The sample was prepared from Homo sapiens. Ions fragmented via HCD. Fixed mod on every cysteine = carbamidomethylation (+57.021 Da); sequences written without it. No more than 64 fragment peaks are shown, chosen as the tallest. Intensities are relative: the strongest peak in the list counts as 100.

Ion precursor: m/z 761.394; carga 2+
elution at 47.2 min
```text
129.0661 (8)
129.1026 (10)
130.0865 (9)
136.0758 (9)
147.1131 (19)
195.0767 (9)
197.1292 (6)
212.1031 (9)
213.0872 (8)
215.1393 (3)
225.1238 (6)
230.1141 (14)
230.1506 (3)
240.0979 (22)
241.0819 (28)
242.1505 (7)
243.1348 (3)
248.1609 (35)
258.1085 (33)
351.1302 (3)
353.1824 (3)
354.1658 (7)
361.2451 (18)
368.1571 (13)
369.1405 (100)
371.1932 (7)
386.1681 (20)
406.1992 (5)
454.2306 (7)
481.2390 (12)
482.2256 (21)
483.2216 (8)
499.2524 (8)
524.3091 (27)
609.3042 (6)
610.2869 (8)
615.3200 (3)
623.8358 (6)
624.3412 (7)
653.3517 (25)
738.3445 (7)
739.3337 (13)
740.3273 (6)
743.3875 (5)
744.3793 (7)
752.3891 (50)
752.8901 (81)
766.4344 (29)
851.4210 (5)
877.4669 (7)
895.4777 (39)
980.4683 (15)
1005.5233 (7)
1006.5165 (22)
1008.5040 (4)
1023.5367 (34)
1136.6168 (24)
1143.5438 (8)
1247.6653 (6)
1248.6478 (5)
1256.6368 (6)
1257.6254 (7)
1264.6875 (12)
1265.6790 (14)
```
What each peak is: 147.1131 [y1], 248.1609 [y2], 361.2451 [y3], 524.3091 [y4], 653.3517 [y5], 766.4344 [y6], 895.4777 [y7], 1023.5367 [y8], 1136.6168 [y9], 1264.6875 [y10], 258.1085 [b2], 386.1681 [b3], 499.2524 [b4], 129.1026 [y1-H2O], 130.0865 [y1-NH3], 230.1506 [y2-H2O], 877.4669 [y7-H2O], 1005.5233 [y8-H2O], 1006.5165 [y8-NH3], 623.8358 [y10-H2O++], 240.0979 [b2-H2O], 241.0819 [b2-NH3], 368.1571 [b3-H2O], 369.1405 [b3-NH3], 481.2390 [b4-H2O], 482.2256 [b4-NH3], 609.3042 [b5-H2O], 610.2869 [b5-NH3], 738.3445 [b6-H2O], 739.3337 [b6-NH3], 851.4210 [b7-H2O], 980.4683 [b8-H2O], 1143.5438 [b9-H2O], 230.1141 [a2], 752.3891 [precursor-H2O++], 197.1292 [int. LT-H2O], 215.1393 [int. LT], 225.1238 [int. EI-H2O], 242.1505 [int. QL], 243.1348 [int. EI], 353.1824 [int. EQL-H2O], 371.1932 [int. EQL], 406.1992 [int. IEY], 136.0758 [immonium Y], 624.3412 [y10-H2O++ iso1], 752.8901 [precursor-H2O++ iso1]
Ranked matches: {"QEQLQEIEYLTK": 0.99}
Mods: none; Molecular formula: C67H108N16O24; Theoretical neutral mass: 1520.7722 Da; Share of listed intensity explained: 87%; Bond coverage: 10 of 11; Stretches of unproven order: Q1-E2